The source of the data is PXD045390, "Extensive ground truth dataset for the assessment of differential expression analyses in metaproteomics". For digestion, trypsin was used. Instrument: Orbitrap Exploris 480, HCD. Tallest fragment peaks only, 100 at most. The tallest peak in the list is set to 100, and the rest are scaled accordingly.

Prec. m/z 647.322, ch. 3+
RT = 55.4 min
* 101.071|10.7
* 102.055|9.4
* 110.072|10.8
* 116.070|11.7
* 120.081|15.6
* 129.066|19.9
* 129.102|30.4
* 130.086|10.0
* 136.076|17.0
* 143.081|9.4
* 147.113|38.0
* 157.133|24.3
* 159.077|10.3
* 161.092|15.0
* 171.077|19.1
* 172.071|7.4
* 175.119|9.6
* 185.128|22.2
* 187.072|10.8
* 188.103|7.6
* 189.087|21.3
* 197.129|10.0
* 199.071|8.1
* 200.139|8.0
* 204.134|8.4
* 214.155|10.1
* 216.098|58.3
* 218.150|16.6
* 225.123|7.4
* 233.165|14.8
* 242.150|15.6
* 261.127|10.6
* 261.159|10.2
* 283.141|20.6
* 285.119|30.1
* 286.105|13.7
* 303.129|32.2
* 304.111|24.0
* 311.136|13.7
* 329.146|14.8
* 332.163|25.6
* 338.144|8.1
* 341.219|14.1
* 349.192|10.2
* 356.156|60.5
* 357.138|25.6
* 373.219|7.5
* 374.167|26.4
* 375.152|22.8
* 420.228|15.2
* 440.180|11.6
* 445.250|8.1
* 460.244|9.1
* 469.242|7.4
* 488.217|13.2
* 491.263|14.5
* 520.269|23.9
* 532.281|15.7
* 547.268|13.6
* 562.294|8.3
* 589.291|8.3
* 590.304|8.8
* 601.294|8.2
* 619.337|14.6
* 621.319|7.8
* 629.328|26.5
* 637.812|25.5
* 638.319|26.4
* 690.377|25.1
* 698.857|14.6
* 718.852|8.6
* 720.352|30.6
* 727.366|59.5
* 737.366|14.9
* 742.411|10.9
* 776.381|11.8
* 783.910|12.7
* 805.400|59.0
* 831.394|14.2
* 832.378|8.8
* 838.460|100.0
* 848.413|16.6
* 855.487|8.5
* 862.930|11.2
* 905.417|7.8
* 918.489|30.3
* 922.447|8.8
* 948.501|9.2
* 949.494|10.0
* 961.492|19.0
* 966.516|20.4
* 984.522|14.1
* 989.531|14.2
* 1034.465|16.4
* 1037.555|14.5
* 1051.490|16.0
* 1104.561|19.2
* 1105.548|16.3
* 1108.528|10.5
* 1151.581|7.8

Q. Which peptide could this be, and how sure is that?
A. TNSAIGGSTNAQPHLAAMAK (good, 90%)

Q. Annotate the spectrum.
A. imm. Q (101.071) | imm. H (110.072) | y1-H2O (129.102) | y1-NH3 (130.086) | y1 (147.113) | a2 (188.103) | b2-NH3 (199.071) | y2-H2O (200.139) | b2 (216.098) | y2 (218.150) | internal-AIG (242.150) | b3-H2O (285.119) | b3-NH3 (286.105) | b3 (303.129) | y3-NH3 (332.163) | y3 (349.192) | b4-H2O (356.156) | b4-NH3 (357.138) | b4 (374.167) | y4 (420.228) | b5-H2O (469.242) | y5 (491.263) | b7 (601.294) | internal-PHLAAM (621.319) | y14 2+ (698.857) | y15-NH3 2+ (718.852) | y15 2+ (727.366) | y16 2+ (783.910) | y8 (838.460) | y18 2+ (862.930) | y9-NH3 (949.494) | y9 (966.516) | y10 (1037.555) | y11 (1151.581)
Probable co-eluting peptide: STDALDAVGNTTK, 2+, precursor 646.82. Ions: b2 (189.087) | b3 (304.111) | b4 (375.152) | y5 (520.269) | y6 (619.337) | y7 (690.377) | y8 (805.400) | y9 (918.489) | y10 (989.531)